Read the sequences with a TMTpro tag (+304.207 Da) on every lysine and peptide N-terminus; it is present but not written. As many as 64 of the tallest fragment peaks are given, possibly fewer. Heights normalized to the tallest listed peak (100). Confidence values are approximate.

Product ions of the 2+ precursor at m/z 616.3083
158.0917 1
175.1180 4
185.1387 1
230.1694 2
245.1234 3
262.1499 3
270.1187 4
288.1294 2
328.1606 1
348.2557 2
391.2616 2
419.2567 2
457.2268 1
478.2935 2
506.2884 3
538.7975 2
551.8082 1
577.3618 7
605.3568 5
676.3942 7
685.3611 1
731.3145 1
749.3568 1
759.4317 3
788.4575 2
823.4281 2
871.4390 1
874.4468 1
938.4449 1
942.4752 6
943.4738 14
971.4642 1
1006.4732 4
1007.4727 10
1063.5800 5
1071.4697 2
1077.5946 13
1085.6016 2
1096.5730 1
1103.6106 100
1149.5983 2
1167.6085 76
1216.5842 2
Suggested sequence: NSVAM(+15.99)M(+15.99)SR (90%)
Monoisotopic mass: 1230.6021 Da; Explained intensity: 14%; Cleavages seen: 7 of 7; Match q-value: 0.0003; From protein: Pikachurin (Egflam, Q4VBE4); Taxon: Mus musculus; Order taken from the database: none
Fragment matches: 175.12 [y1+ +R], 262.15 [y2+ +S], 419.26 [b1+ +N], 506.29 [b2+ +S], 605.36 [b3+ +V], 676.39 [b4+ +A], 823.43 [b5+ +M(+15.99)], 158.09 [y1-NH3+], 245.12 [y2-NH3+], 749.36 [y7-CH4SO+], 759.43 [b5-CH4SO+], 391.26 [a1+], 478.29 [a2+], 577.36 [a3+]

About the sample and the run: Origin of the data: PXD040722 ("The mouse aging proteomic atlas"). organism=Mus musculus. Sample conditions: strain: C57BL/6J; genotype: wild type; mixed in run: ages 6, 15, 24 and 30 months. The protein sample was treated with trypsin for digestion. Run on Orbitrap Fusion Lumos.